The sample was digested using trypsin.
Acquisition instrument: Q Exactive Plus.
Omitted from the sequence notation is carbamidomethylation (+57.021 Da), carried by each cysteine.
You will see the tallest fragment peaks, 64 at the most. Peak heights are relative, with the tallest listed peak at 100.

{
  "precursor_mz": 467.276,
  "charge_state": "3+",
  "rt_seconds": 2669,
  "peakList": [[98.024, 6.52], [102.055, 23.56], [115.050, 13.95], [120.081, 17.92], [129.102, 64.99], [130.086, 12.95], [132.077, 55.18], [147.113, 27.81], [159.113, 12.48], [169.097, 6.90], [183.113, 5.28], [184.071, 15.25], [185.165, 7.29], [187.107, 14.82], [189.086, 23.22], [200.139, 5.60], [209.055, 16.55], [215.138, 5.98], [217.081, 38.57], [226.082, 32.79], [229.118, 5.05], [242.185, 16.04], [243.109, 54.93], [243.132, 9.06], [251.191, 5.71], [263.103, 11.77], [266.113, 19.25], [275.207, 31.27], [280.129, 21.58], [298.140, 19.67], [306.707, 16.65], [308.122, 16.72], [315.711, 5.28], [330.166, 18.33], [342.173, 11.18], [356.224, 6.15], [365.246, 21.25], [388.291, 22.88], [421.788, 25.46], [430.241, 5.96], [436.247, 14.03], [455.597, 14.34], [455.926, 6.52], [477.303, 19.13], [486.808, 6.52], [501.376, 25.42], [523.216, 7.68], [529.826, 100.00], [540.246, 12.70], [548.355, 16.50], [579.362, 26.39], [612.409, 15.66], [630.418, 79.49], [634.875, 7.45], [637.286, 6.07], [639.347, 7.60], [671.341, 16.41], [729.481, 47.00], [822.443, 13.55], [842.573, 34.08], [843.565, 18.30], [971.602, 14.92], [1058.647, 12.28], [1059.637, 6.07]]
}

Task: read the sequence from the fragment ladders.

Precursor m/z 467.276, charge 3+, neutral mass 1398.806 Da.

y-ion series, C-terminus onward, starting at 19.018 (water plus a proton):
y1 147.113: +128.095 = K
y2 275.207: +128.094 = K
y3 388.291: +113.084 = L/I
y4 501.376: +113.085 = L/I
y5 630.418: +129.042 = E
y6 729.481: +99.063 = V
y7 842.573: +113.092 = L/I
y8 971.602: +129.029 = E
y9 1058.647: +87.045 = S
Difference between MH+ and the last y ion: 341.17 = an open gap

The b ladder begins at 1.007 (a proton) and is read from the N-terminus:
b2 243.109: +242.102 = tentatively N + Q, order unknown
b3 342.173: +99.064 = V
b(n) 671.341: +329.168 = an open gap

Putting the steps together: <gap 242.102>VSELVELLKK. This is not a full sequence. L = Leu or Ile.

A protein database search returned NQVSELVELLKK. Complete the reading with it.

242.102: NQ, 242.102 by calculation
Whole peptide: calculated 1398.808 Da, measured 1398.806.

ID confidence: high, 99%
Labelled peaks: y9++ (529.826), y5 (630.418), y1-H2O (129.102), b2 (243.109), y6 (729.481), internal-SE (217.081), y7 (842.573), b2-NH3 (226.082), y2 (275.207), y1 (147.113), y10++ (579.362), y7++ (421.788), y4 (501.376), immonium E (102.055), internal-SE-CO (189.086), y3 (388.291), y6++ (365.246), y8-H2O++ (477.303), internal-SEL (330.166), y5-H2O++ (306.707), b6 (671.341), internal-LK (242.185), y5-H2O (612.409), y8 (971.602), internal-VS (187.107), y1-NH3 (130.086), b5-H2O (540.246), internal-VS-CO (159.113), y9 (1058.647), b3 (342.173), internal-EL (243.132), y11-NH3++ (634.875), internal-VS-H2O (169.097), internal-EL-CO (215.138), y4++ (251.191), y5++ (315.711), internal-VE (229.118)